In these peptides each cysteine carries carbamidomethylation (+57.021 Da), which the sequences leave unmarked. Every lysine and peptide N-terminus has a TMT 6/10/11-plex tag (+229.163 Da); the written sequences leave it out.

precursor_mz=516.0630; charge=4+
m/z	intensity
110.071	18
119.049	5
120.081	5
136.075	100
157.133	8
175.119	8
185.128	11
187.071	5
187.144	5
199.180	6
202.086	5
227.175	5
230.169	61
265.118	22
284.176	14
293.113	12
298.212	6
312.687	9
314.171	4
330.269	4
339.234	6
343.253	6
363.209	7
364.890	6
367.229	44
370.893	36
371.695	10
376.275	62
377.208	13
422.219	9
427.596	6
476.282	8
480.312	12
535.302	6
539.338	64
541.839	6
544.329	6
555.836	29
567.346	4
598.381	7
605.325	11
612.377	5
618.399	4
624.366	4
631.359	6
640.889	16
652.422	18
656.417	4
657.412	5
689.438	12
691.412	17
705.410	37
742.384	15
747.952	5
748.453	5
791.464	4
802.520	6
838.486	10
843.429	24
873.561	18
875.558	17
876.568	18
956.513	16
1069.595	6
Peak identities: 110.071 [imm. H], 136.075 [imm. Y], 187.071 [internal GE], 230.169 [tag ion], 284.176 [b3++], 312.687 [b4++], 339.234 [a1], 367.229 [b1], 370.893 [b6+++], 376.275 [y1], 377.208 [b5++], 427.596 [b8+++], 480.312 [b2], 539.338 [y2], 544.329 [internal GEK], 555.836 [b6++], 567.346 [b3], 612.377 [b7++], 624.366 [b4], 631.359 [internal SGEK], 640.889 [b8++], 652.422 [y3], 657.412 [internal GEKL], 705.410 [b9++], 747.952 [y9++], 748.453 [y9++ M+1], 791.464 [y10++], 838.486 [y5]
Top hit: HISGEKLGELYK
Estimated confidence: 99%
Mods: only the fixed ones
Intensity explained: 64%
Bond coverage: 11 of 11
Residues the ladder does not order: none

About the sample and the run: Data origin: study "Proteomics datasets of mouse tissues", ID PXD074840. Sample: Mus musculus. Recorded for this sample: strain: C57BL/6N; sex: male and female mixed in TMT set. The sample was digested using trypsin. The mass spectrometer used was Orbitrap Exploris 240, with HCD as the fragmentation method.